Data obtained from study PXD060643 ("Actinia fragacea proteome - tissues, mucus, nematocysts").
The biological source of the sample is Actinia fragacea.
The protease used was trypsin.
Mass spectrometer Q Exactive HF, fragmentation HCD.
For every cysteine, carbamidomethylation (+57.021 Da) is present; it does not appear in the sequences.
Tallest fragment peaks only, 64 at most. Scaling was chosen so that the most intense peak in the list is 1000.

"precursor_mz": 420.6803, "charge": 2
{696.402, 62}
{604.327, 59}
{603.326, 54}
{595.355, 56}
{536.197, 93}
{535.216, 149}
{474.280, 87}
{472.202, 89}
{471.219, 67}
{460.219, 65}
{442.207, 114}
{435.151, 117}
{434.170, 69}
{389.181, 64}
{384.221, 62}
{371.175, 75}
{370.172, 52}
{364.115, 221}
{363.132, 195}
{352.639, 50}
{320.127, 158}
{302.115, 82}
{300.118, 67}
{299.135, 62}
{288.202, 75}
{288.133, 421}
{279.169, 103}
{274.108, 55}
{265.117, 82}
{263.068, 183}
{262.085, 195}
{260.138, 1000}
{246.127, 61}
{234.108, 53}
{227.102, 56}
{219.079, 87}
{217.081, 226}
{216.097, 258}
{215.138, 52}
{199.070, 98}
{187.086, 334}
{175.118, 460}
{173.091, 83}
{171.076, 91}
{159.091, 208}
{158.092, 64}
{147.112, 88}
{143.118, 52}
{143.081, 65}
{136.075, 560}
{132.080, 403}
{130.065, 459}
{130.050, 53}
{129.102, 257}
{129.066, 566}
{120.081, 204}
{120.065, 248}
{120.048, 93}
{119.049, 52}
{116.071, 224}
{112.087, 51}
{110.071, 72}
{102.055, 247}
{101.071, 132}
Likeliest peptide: TWTAM(ox)NT
Match probability: 99%
PTMs: oxidation on M5; Molecular formula: C35H53N9O13S; Calculated monoisotopic mass: 839.3484 Da; Intensity explained: 40%; Backbone bonds with an ion: 5 of 6; Neutral mass: 839.346 Da
Peak labels:
120.065  y1
234.108  y2
288.133  b2
389.181  b3
460.219  b4
102.055  y1-H2O
216.097  y2-H2O
217.081  y2-NH3
363.132  y3-H2O
364.115  y3-NH3
434.170  y4-H2O
435.151  y4-NH3
535.216  y5-H2O
536.197  y5-NH3
371.175  b3-H2O
442.207  b4-H2O
260.138  a2
302.115  internal-TAM(ox)-H2O
320.127  internal-TAM(ox)
159.091  W immonium